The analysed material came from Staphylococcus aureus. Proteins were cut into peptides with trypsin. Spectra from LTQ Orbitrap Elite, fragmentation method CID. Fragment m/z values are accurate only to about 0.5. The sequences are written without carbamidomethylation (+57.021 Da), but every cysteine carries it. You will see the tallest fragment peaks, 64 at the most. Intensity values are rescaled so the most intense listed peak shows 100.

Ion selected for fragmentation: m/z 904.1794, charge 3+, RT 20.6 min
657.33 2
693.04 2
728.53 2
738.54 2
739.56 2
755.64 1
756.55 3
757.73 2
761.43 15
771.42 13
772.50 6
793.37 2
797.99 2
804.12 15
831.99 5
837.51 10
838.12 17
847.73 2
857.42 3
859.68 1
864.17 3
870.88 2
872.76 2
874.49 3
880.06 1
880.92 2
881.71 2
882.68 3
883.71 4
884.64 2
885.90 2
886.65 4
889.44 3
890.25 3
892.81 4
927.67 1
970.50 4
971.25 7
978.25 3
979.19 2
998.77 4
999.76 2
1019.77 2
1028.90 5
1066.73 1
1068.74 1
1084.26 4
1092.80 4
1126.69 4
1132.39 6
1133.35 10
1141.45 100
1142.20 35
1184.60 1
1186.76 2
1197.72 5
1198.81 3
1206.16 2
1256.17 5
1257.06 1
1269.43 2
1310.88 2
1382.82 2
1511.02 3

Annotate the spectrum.
y7	771.42
y10 +QVK	1126.69
y11 +A	1197.72
y12 +I	1310.88
y18^2	978.25
y20^2 +QT	1092.80
y21^2 +P	1141.45
y21^3	761.43
y23^3 +TK	837.51
b7	756.55
b8 +T	857.42
b18^2	970.50
b21^2 +PNN	1133.35
b13-18	1382.82
y15-18^2 or y22^3	804.12
y7 13C	772.50
y11 13C	1198.81

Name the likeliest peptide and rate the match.
TVTKPQTTQTVSKIAQVKPNNTGIR, probability 0.99